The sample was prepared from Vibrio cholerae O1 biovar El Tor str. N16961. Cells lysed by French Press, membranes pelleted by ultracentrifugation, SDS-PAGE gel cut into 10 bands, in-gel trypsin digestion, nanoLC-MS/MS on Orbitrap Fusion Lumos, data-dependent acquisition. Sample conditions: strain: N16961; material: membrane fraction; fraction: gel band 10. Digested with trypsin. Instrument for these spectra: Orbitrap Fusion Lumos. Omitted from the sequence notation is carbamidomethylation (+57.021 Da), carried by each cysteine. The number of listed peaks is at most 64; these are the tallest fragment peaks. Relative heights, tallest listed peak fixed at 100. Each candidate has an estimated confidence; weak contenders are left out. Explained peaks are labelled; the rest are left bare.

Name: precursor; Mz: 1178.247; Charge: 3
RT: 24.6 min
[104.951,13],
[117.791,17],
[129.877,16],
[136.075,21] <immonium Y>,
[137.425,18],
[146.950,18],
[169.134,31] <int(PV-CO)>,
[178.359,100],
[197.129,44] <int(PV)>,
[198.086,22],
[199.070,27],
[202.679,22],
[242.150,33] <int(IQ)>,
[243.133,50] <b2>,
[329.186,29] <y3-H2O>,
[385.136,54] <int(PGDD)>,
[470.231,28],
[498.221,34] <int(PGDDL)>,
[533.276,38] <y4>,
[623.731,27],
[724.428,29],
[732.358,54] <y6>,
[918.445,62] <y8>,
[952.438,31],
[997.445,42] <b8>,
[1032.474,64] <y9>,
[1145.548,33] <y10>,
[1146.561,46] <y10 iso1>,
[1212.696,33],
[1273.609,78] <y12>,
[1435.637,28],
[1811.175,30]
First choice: ELLSEYDFPGDDLPVIQGSALGALNGEAQWEAK (0.90)
Modified residues: none
Elemental formula: C158H238N38O54
Calculated monoisotopic mass: 3531.7046 Da
Neutral mass: 3531.719 Da